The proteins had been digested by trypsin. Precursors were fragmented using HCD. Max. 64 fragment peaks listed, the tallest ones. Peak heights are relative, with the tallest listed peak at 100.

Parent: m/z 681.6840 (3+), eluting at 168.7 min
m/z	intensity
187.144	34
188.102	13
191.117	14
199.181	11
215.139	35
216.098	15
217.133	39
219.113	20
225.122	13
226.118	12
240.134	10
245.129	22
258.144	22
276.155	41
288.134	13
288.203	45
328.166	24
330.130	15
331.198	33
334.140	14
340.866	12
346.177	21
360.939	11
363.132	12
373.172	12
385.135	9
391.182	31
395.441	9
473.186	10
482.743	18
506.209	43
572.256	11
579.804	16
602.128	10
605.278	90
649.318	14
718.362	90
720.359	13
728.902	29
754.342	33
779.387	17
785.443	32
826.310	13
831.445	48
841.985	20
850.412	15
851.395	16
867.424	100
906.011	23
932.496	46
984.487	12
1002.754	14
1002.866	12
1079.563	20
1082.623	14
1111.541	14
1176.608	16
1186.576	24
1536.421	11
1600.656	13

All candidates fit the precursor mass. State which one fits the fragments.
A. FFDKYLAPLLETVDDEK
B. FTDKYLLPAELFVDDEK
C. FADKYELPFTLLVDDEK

Answer: C

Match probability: 99%
Annotation:
187.144  internal TL-CO
191.117  a2
215.139  internal TL
217.133  internal PF-CO
219.113  b2
245.129  internal PF
258.144  y2-H2O
276.155  y2
328.166  internal PFT-H2O
330.130  internal VDD
334.140  b3
346.177  internal PFT
373.172  y3-H2O
391.182  y3
482.743  b8++
506.209  y4
579.804  y10-H2O++
605.278  y5
718.362  y6
754.342  b6
831.445  y7
867.424  b7
932.496  y8
1079.563  y9
1111.541  b9
1176.608  y10